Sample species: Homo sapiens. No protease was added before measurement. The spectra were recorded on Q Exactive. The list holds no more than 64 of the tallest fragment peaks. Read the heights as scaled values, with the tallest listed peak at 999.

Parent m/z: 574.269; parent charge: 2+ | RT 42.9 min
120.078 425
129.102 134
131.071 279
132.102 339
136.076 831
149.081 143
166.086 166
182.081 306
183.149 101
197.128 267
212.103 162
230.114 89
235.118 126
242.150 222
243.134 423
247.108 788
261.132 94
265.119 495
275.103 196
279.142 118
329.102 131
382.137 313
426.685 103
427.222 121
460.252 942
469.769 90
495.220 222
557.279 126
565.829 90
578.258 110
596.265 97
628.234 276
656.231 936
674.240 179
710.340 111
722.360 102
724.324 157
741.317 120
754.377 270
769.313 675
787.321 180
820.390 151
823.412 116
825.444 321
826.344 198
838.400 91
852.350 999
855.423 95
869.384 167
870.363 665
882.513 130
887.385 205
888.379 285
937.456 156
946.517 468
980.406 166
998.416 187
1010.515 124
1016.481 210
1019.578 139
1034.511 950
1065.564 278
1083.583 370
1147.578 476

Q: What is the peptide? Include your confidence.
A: EYDEHLTQL (confidence 99%)

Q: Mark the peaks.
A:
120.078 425 unassigned
129.102 134 unassigned
131.071 279 unassigned
132.102 339 y1
136.076 831 imm Y
149.081 143 unassigned
166.086 166 unassigned
182.081 306 unassigned
183.149 101 unassigned
197.128 267 unassigned
212.103 162 unassigned
230.114 89 unassigned
235.118 126 unassigned
242.150 222 y2-H2O
243.134 423 y2-NH3
247.108 788 unassigned
261.132 94 unassigned
265.119 495 a2
275.103 196 b2-H2O
279.142 118 unassigned
329.102 131 unassigned
382.137 313 DEH internal
426.685 103 unassigned
427.222 121 unassigned
460.252 942 unassigned
469.769 90 unassigned
495.220 222 DEHL internal
557.279 126 unassigned
565.829 90 unassigned
578.258 110 unassigned
596.265 97 unassigned
628.234 276 unassigned
656.231 936 b5-H2O
674.240 179 b5
710.340 111 unassigned
722.360 102 unassigned
724.324 157 unassigned
741.317 120 unassigned
754.377 270 unassigned
769.313 675 b6-H2O
787.321 180 b6
820.390 151 unassigned
823.412 116 unassigned
825.444 321 unassigned
826.344 198 unassigned
838.400 91 y7-NH3
852.350 999 unassigned
855.423 95 y7
869.384 167 unassigned
870.363 665 b7-H2O
882.513 130 unassigned
887.385 205 unassigned
888.379 285 b7
937.456 156 unassigned
946.517 468 unassigned
980.406 166 unassigned
998.416 187 b8-H2O
1010.515 124 unassigned
1016.481 210 unassigned
1019.578 139 unassigned
1034.511 950 unassigned
1065.564 278 unassigned
1083.583 370 unassigned
1147.578 476 unassigned